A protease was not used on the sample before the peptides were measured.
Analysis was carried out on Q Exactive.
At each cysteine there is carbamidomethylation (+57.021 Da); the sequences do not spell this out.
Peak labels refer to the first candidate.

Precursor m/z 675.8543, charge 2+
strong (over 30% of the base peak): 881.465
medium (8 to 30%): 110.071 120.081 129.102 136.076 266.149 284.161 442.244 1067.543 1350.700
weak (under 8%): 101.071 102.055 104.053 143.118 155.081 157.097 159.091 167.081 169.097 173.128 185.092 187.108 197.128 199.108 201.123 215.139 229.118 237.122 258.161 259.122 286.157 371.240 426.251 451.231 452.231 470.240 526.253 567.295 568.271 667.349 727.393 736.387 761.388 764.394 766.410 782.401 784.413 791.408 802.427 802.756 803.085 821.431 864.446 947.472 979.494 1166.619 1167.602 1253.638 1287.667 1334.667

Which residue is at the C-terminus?
V = valine.

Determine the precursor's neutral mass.
M = (m/z − 1.00728) × 2 = 1349.694 Da.

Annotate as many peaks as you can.
int PG 155.081
a2 157.097
immonium W 159.091
b2-18 167.081
int SV-18 169.097
b2 185.092
int SV 187.108
int PV 197.128
int VW-28 258.161
b3-18 266.149
b3 284.161
int VW 286.157
a4 442.244
b4-18 452.231
b4 470.240
b5 567.295
y6 727.393
y7 784.413
y8-17 864.446
y8 881.465
y9 1067.543
y10 1166.619
y11 1253.638
prec 1350.700

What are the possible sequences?
PSVWPGPCRPVV (confidence 98%)

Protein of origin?
Small proline-rich protein 2A1 (Sprr2a1, Q9CQK8), residues 47 to 58.

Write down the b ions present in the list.
b2, b3, b4 and b5.